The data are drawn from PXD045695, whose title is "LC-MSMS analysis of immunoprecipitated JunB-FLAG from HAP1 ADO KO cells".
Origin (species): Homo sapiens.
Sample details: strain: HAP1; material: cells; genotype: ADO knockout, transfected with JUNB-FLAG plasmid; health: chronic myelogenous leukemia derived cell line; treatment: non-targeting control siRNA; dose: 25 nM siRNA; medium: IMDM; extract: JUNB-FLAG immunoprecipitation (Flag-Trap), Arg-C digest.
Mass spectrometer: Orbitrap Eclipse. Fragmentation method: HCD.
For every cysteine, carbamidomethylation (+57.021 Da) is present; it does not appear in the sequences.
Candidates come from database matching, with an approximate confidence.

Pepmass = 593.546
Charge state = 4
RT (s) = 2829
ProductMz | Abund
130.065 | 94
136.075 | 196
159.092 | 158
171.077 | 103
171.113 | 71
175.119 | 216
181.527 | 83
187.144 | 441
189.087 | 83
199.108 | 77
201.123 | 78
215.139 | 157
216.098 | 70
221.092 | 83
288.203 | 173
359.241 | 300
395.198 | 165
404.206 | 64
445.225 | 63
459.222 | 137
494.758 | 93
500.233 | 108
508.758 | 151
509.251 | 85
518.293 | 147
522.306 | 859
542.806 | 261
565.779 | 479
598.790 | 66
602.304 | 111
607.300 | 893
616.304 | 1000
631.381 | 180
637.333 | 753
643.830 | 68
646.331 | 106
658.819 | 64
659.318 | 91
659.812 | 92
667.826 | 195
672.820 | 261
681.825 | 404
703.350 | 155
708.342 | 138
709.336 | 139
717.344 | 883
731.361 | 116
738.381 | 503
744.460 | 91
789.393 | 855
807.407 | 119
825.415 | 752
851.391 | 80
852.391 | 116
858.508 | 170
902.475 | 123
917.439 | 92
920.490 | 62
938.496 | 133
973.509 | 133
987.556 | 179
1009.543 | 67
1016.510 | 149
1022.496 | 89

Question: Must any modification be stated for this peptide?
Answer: None to report.

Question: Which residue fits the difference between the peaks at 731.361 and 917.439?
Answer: Gap: 186.078 | Match: tryptophan (W) | Residue mass: 186.079

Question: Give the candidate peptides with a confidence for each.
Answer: TLQGHGHWVNTMALSTDYALR (confident, 99%)

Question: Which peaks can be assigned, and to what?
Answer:
m/z 136.075: imm(Y)
m/z 159.092: imm(W)
m/z 171.077: internal-ST-18
m/z 175.119: y1
m/z 187.144: a2
m/z 189.087: internal-ST
m/z 201.123: internal-LS
m/z 215.139: b2
m/z 216.098: internal-NT
m/z 288.203: y2
m/z 359.241: y3
m/z 404.206: y7-18^2
m/z 459.222: b8^2
m/z 508.758: b9^2
m/z 522.306: y4
m/z 565.779: b10^2
m/z 607.300: b11-18^2
m/z 616.304: b11^2
m/z 637.333: y5
m/z 672.820: b12-18^2
m/z 681.825: b12^2
m/z 708.342: b13-18^2
m/z 717.344: b13^2
m/z 731.361: b7
m/z 738.381: y6
m/z 807.407: y7-18
m/z 825.415: y7
m/z 917.439: b8
m/z 920.490: y8-18
m/z 938.496: y8
m/z 1009.543: y9
m/z 1016.510: b9
Apparently also in the isolation window: TPENLITEIR (2+, m/z 593.33): b2 199.108, y4 518.293, y5 631.381, y6 744.460, y7 858.508, y8 987.556